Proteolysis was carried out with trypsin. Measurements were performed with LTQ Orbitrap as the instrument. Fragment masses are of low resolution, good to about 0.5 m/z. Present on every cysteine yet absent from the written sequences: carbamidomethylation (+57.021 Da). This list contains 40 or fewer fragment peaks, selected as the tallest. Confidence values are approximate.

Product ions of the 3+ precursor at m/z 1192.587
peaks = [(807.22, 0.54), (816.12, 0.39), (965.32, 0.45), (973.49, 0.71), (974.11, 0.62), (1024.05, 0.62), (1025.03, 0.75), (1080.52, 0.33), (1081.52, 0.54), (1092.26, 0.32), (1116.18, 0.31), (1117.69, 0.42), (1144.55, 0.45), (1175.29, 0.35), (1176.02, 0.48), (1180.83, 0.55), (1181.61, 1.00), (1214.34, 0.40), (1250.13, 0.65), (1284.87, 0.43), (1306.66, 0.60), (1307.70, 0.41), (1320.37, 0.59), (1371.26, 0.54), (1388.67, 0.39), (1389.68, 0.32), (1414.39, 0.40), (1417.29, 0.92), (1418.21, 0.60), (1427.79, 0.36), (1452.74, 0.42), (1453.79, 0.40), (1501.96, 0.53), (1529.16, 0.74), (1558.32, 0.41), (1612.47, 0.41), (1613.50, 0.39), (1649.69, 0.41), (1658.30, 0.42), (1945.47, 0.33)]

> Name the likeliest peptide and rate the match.
ATEVAEAAGHAAEHALTPSAYIAEHLQNFNSIGGK, probability 99%

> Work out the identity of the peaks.
973.49 [y18(2+)]; 1024.05 [y19(2+)]; 1080.52 [y20(2+)]; 1116.18 [y21(2+)]; 1284.87 [y24(2+)]; 1320.37 [y25(2+)]; 1388.67 [y26(2+)]; 1417.29 [y27(2+)]; 1452.74 [y28(2+)]; 816.12 [b17(2+)]; 1025.03 [b21(2+)]; 1081.52 [b22(2+)]; 1181.61 [b24(2+)]; 1250.13 [b25(2+)]; 1306.66 [b26(2+)]; 1427.79 [b28(2+)]; 1558.32 [b30(2+)]; 1658.30 [b32(2+)]